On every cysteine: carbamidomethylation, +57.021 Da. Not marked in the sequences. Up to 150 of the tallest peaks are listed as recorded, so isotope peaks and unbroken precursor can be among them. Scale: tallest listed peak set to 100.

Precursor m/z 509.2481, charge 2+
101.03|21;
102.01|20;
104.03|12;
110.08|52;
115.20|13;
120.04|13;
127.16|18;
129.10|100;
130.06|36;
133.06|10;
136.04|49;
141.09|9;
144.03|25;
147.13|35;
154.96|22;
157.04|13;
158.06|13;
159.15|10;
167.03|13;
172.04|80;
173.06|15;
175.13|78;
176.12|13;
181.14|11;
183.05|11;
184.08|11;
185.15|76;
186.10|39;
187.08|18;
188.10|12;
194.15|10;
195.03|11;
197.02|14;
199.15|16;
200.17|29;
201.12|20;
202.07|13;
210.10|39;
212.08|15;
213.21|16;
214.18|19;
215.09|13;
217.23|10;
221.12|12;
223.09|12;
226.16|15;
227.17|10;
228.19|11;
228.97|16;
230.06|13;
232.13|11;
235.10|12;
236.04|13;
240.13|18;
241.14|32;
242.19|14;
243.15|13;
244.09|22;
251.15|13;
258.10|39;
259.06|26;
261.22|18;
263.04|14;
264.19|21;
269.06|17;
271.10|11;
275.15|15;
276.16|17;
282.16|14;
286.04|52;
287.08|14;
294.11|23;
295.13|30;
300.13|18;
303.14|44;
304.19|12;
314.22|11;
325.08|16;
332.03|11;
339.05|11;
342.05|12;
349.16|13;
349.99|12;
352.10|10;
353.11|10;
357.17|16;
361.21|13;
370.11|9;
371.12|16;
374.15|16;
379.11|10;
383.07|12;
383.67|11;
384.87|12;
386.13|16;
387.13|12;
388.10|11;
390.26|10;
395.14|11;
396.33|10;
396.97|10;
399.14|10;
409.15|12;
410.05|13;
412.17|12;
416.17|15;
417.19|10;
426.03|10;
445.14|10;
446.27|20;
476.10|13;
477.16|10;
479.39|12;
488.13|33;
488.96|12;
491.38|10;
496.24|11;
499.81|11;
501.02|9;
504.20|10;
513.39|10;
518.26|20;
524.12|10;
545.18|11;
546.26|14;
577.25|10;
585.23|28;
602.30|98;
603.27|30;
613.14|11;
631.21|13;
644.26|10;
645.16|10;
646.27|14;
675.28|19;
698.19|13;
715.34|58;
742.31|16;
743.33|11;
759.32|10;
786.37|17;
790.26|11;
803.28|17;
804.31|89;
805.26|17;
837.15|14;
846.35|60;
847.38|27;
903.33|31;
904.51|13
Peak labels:
175.13  y1 +R
303.14  y2 +Q
374.15  y3 +A
488.13  y4 +N
602.30  y5 +N
715.34  y6 +L
846.35  y7 +M
172.04  b1 +[Carbamyl]-Q
416.17  b3 +ML
644.26  b5 +NN
157.04  y1-H2O
286.04  b2-NH3
399.14  b3-NH3
144.03  a1
275.15  a2
104.03  M immonium
488.96  y4 M+1
603.27  y5 M+1
847.38  y7 M+1
Likeliest peptide: [Carbamyl]-QMLNNAQR (0.90)
PTMs: carbamylation on the N-terminus; Elemental formula: C39H68N16O14S; Error: -0.5 ppm; Share of listed intensity explained: 23%; Cleavages seen: 7 of 7; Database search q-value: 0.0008; Source protein: D-tagatose-1,6-bisphosphate aldolase subunit GatY (gatY, Q8X4R2); Measured neutral mass: 1016.482 Da

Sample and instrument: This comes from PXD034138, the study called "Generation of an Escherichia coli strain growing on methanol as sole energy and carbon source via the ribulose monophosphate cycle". Organism of origin: Escherichia coli. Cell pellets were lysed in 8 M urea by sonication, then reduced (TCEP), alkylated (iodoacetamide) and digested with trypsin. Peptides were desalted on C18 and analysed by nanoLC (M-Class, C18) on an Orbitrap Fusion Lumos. Recorded for this sample: material: cells. The enzyme used for digestion was trypsin. The instrument in this experiment was Orbitrap Fusion Lumos. Fragment masses are of low resolution, good to about 0.5 m/z.